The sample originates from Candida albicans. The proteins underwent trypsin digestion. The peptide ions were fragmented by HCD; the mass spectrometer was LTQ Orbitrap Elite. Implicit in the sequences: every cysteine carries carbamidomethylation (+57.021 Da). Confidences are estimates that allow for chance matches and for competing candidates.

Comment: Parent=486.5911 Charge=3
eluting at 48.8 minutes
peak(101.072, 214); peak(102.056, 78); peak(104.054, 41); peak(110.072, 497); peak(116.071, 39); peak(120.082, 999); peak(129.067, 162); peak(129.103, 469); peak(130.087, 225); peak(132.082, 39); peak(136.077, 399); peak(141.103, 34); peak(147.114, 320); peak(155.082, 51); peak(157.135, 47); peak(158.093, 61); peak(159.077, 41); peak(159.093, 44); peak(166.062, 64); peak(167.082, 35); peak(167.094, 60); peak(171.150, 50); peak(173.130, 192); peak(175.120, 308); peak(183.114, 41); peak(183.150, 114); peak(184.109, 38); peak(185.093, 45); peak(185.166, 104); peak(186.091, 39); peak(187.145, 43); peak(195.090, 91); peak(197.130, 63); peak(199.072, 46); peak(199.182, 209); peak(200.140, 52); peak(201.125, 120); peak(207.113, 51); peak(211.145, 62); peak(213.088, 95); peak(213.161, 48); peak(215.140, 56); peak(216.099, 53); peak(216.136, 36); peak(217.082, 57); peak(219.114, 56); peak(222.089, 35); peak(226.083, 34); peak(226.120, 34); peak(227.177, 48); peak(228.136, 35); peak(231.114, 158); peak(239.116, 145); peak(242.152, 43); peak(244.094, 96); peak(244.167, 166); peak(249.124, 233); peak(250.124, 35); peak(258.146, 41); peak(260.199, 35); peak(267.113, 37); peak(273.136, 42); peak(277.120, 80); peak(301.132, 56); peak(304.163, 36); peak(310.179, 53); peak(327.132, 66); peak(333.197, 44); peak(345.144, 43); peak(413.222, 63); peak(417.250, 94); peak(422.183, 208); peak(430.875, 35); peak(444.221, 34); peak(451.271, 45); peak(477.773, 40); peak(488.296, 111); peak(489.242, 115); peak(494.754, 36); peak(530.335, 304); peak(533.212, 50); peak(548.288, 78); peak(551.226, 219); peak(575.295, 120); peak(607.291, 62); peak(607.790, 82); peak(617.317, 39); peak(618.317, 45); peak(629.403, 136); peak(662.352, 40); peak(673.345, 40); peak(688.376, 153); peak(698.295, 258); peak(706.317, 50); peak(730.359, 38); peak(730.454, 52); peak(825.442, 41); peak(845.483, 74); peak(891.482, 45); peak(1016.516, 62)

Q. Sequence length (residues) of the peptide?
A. The peptide has 12 residues.

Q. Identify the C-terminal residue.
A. R (arginine).

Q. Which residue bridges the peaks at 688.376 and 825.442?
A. gap=137.066; residue=histidine (H); residue mass=137.059

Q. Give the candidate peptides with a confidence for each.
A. {"LIQDYHLNANTR": "almost certain"}

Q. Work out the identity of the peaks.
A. Imm-Q 101.072 | Imm-H 110.072 | Imm-Y 136.077 | y1-NH3 158.093 | y1 175.120 | a2 199.182 | b2 227.177 | y7²⁺ 413.222 | y4-NH3 444.221 | y8²⁺ 494.754 | y5 575.295 | y10-H2O²⁺ 607.291 | y10-NH3²⁺ 607.790 | y6 688.376 | y7 825.442

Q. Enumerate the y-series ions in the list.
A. y1, y5, y6, y7 and y8.

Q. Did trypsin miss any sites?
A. Zero.

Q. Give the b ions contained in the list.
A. b2.